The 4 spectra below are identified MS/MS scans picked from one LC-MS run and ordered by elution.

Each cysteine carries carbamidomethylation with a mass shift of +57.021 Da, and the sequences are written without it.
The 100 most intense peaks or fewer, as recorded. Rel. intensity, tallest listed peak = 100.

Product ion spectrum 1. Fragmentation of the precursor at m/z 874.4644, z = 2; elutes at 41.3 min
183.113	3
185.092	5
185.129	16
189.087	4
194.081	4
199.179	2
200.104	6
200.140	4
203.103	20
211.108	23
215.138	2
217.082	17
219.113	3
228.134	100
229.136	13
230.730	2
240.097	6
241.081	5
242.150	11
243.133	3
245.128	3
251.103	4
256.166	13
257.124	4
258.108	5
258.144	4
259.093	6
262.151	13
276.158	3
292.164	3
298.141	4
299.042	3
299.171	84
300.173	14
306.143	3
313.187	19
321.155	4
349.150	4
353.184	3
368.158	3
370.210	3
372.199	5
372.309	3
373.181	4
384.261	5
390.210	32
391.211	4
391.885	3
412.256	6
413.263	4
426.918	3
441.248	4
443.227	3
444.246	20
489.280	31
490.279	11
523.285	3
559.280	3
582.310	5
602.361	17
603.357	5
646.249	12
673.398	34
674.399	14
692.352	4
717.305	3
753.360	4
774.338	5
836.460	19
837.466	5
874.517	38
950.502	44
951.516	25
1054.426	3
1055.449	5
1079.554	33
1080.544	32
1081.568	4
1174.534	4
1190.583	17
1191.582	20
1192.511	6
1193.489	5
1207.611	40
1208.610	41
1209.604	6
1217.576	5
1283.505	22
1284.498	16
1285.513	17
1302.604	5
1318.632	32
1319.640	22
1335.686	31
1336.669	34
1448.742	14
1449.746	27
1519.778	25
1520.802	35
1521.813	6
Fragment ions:
b2: 228.13
b3: 299.17
y8: 950.50
y10 M+1: 1208.61
y10: 1207.61
y6: 673.40
y9: 1079.55
y3: 390.21
y11-NH3: 1318.63
y11: 1335.69
y4: 489.28
y12 M+1: 1449.75
y13: 1519.78
b2-NH3: 211.11
y11-NH3 M+1: 1319.64
y10-NH3 M+1: 1191.58
internal-QAL: 313.19
y7: 836.46
y10-NH3: 1190.58
y5: 602.36
internal-AL: 185.13
y6 M+1: 674.40
y12: 1448.74
b3 M+1: 300.17
y2: 262.15
b2 M+1: 229.14
internal-LQ: 242.15
b4: 412.26
internal-QA: 200.10
internal-QE-H2O: 240.10
y10 M+2: 1209.60
a4: 384.26
y7 M+1: 837.47
y3-H2O: 372.20
internal-QE: 258.11
y3 M+1: 391.21
a2: 200.14
internal-NYA: 349.15
internal-QALQ: 441.25
y3-NH3: 373.18
internal-QQ: 257.12
internal-LQQ: 370.21
b5-NH3: 523.29
y2-NH3: 245.13
Putative peptide: VQALQQENYALVQSR picked at isotope +1
How sure: high
Stretches of unproven order: V1-Q2, S14-R15

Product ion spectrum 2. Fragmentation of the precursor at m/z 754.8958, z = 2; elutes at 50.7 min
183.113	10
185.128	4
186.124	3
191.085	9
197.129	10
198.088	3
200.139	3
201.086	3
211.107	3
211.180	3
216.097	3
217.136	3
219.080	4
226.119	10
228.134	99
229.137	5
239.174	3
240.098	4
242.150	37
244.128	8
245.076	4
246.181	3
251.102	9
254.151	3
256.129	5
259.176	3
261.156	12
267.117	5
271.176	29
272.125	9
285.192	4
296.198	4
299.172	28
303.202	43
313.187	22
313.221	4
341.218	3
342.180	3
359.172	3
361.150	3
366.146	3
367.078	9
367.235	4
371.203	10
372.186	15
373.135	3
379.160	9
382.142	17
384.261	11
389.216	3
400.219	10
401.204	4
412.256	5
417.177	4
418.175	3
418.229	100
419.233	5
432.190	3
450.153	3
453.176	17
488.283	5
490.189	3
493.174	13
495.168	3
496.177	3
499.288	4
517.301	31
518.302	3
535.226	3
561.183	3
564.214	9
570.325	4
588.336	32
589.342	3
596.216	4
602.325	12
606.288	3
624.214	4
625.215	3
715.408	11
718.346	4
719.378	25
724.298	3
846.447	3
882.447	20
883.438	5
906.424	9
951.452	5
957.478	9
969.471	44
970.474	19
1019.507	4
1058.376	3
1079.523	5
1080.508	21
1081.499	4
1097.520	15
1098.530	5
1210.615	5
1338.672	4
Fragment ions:
y4: 418.23
b3: 228.13
y9: 969.47
y3: 303.20
internal-LQ: 242.15
y6: 588.34
y5: 517.30
a4: 271.18
b4: 299.17
y7: 719.38
internal-ALQ: 313.19
y10-NH3: 1080.51
y8: 882.45
y9 M+1: 970.47
internal-SYM: 382.14
y10: 1097.52
a5: 384.26
y4-H2O: 400.22
internal-VN(deam)G: 272.13
internal-SY: 251.10
internal-QSY: 379.16
y11: 1210.62
y4 M+1: 419.23
y9-H2O: 951.45
y10-H2O: 1079.52
b5: 412.26
y10 M+1: 1098.53
b3 M+1: 229.14
internal-AL: 185.13
y4-NH3: 401.20
y3-H2O: 285.19
internal-MAVN(deam): 417.18
y13: 1338.67
y2: 246.18
internal-QS-H2O: 198.09
internal-QSY-H2O: 361.15
y6 M+1: 589.34
internal-QS: 216.10
internal-YMA: 366.15
a3: 200.14
y5 M+1: 518.30
internal-VGAL: 341.22
Putative peptide: AVGALQSYMAVN(deam)GVK
How sure: high
Stretches of unproven order: A1-V2, V14-K15

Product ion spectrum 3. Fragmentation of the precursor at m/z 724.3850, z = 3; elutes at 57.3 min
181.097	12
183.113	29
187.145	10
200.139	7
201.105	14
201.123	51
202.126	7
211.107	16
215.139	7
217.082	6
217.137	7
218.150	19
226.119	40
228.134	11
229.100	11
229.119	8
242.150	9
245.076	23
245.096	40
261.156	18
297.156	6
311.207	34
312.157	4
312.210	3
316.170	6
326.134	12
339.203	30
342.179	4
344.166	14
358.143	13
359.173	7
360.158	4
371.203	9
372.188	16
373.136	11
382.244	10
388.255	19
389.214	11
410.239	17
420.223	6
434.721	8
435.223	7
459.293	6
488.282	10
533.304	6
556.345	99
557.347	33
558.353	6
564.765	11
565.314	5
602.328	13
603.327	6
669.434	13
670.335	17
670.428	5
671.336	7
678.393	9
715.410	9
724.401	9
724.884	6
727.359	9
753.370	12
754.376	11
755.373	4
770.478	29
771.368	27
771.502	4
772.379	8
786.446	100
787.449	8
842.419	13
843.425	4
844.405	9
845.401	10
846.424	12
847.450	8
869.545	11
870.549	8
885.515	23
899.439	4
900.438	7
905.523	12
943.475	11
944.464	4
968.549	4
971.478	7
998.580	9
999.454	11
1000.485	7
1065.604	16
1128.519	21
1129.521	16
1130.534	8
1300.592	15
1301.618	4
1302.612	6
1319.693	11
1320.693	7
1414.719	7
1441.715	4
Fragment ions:
y6: 556.35
y2-NH3: 201.12
internal-PAG: 226.12
y6 M+1: 557.35
internal-LPAG: 339.20
y8: 770.48
y4: 388.26
y2: 218.15
internal-PMLRGD: 670.34
internal-PAGIA: 410.24
b12: 1300.59
b8: 842.42
y7: 669.43
internal-PME: 358.14
b9: 943.48
y9: 869.55
y10: 998.58
a3: 242.15
y9 M+1: 870.55
internal-PMLRGD M+1: 671.34
y2-NH3 M+1: 202.13
y2-H2O: 200.14
y5: 459.29
y6 M+2: 558.35
y11(2+): 565.31
internal-MEV: 360.16
b8 M+1: 843.43
Putative peptide: ATPMLRGDTPMEVTLPAGIAK picked at isotope +2
How sure: high
Stretches of unproven order: A1-D8, G18-I19, A20-K21

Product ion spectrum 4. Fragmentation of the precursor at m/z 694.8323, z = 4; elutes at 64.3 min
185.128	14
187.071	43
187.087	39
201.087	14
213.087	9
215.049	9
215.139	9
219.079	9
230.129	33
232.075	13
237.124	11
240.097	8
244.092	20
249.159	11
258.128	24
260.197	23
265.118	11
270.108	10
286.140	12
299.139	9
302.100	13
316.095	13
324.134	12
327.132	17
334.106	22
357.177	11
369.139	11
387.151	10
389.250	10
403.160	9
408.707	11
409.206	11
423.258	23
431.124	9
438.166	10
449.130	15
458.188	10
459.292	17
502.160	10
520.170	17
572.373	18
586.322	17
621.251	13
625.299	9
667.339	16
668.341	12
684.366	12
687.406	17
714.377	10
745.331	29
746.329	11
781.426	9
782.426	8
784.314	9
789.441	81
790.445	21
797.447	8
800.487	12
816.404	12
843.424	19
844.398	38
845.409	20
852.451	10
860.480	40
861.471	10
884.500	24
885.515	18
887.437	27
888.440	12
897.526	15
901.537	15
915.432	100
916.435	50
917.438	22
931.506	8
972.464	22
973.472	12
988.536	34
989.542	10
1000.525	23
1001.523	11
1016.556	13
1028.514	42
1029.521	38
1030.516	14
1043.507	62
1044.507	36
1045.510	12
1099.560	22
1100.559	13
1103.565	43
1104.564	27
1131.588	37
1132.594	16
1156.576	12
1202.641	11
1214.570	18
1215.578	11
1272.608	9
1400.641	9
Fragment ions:
b8: 915.43
y8: 1043.51
b8 M+1: 916.44
b9: 1028.51
b9 M+1: 1029.52
b7: 844.40
y8 M+1: 1044.51
b6: 745.33
a8: 887.44
y3: 423.26
y2: 260.20
a9: 1000.53
b8 M+2: 917.44
internal-GEM(ox): 334.11
b10: 1099.56
y7: 972.46
internal-ADG: 244.09
b7 M+1: 845.41
y6: 843.42
b11: 1214.57
y4: 586.32
internal-DGEM(ox): 449.13
b9 M+2: 1030.52
internal-DGE: 302.10
b2: 232.08
internal-GEM(ox)-H2O: 316.10
b10 M+1: 1100.56
a8 M+1: 888.44
internal-DVA: 286.14
y9: 1156.58
y7 M+1: 973.47
y8 M+2: 1045.51
a7: 816.40
internal-IADG: 357.18
a9 M+1: 1001.52
internal-EEQ-H2O: 369.14
b11 M+1: 1215.58
b6 M+1: 746.33
internal-AEEQ: 458.19
y5: 714.38
internal-EEQ: 387.15
b13: 1400.64
Putative peptide: ACEIRDVAIADGEM(ox)AIAEEQYYIK picked at isotope +2
How sure: high
Stretches of unproven order: A1-C2, E3-D6, G12-E13, M14-A15, I23-K24

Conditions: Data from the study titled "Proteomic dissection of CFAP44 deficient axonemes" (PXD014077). Organism: Leishmania mexicana MHOM/GT/2001/U1103. Sample conditions: strain: MHOM/GT/2001/U1103 Cas9 T7; material: flagellar skeletons (axonemes) of promastigotes; genotype: parental (Cas9 T7); extract: detergent- and salt-insoluble flagellar skeleton fraction. Cleavage enzyme: trypsin. Instrument and fragmentation method: Q Exactive, HCD.